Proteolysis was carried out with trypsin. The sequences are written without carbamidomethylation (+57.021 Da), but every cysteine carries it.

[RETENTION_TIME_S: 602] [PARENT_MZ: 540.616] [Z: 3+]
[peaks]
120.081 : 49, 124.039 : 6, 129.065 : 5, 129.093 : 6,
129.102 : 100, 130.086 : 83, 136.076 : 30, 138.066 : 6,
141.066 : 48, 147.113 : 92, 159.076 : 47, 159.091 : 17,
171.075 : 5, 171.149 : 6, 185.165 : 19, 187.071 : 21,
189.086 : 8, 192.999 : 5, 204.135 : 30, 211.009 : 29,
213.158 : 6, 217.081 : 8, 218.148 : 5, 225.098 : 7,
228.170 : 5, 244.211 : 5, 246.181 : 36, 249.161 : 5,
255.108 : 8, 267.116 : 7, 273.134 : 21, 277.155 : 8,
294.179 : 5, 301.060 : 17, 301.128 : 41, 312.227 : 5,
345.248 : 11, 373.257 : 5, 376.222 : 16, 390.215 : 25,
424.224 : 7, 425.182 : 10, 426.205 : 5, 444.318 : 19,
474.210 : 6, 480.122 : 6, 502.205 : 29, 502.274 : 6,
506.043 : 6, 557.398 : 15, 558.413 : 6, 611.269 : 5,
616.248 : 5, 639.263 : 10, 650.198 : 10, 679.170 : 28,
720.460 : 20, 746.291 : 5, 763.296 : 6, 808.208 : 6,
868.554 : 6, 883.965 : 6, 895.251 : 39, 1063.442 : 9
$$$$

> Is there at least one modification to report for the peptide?
No, none to report.

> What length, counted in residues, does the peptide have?
Residue count: 13.

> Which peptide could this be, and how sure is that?
HYSNHNFYIVVVK - near certain

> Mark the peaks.
129.102 -> y1-H2O; 147.113 -> y1; 130.086 -> y1-NH3; 120.081 -> imm F; 301.128 -> b2; 246.181 -> y2; 136.076 -> imm Y; 502.205 -> b4; 273.134 -> a2; 720.460 -> y6; 185.165 -> IV-CO internal; 444.318 -> y4; 376.222 -> YIV internal; 557.398 -> y5; 345.248 -> y3; 639.263 -> b5; 425.182 -> NFY internal; 1063.442 -> b8; 277.155 -> YI internal; 424.224 -> FYI internal; 213.158 -> IV internal; 474.210 -> a4; 312.227 -> IVV internal; 228.170 -> y2-H2O; 611.269 -> a5; 249.161 -> YI-CO internal

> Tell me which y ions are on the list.
y1, y2, y3, y4, y5 and y6.